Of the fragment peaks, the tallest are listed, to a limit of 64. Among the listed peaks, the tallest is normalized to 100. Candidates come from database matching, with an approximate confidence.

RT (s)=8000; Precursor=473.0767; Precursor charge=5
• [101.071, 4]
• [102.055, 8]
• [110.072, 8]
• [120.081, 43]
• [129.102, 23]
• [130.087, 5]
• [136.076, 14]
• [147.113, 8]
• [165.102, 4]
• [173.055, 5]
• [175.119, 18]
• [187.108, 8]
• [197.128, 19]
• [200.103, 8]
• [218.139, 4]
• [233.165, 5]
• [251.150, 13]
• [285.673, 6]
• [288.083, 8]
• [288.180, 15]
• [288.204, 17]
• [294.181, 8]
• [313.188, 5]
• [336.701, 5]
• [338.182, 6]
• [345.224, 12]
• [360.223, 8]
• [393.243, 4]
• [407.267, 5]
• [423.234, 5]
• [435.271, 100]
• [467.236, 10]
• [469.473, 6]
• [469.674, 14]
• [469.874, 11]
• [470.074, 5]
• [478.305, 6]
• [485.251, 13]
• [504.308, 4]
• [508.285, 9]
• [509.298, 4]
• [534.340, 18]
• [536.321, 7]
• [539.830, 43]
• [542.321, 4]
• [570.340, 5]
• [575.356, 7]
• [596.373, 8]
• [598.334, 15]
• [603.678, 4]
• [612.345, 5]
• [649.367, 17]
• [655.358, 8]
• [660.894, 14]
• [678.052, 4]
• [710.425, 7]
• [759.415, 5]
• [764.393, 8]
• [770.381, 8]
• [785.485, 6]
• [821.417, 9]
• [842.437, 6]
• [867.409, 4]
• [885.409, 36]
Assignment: QLAQIKEMVELPLRHPALFK
Conf.: very strong, 99%
Other candidates: none found
Chemical formula: C109H181N29O27S | Monoisotopic mass: 2360.3402 Da | Intensity explained: 38% | From protein: Transitional endoplasmic reticulum ATPase (VCP, P55072) | Position in protein: 212-231 | Neutral mass: 2360.347 Da
Peak identities: y1 (147.113), y2 (294.181), y3 (407.267), y4 (478.305), y5 (575.356), y5^2 (288.180), y9^2 (539.830), y9^3 (360.223), y10^2 (596.373), y11^2 (660.894), y12^2 (710.425), b3 (313.188), y1-H2O (129.102), y1-NH3 (130.087), b4-H2O (423.234), b5-H2O (536.321), a1 (101.071), parent-H2O^5 (469.473), parent-NH3^5 (469.674), int. PLRH (504.308), imm(E) (102.055), imm(H) (110.072), imm(F) (120.081), parent-NH3^5+i (469.874), parent-NH3^5+2i (470.074)

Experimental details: Source organism: Homo sapiens. The sample: material: prostate tissue, FFPE radical prostatectomy; extract: whole cell protein extract, FASP digest; method: super-SILAC spike-in, SAX fractionation, Q Exactive. Digestion protease: trypsin. Note that fragmentation was by HCD.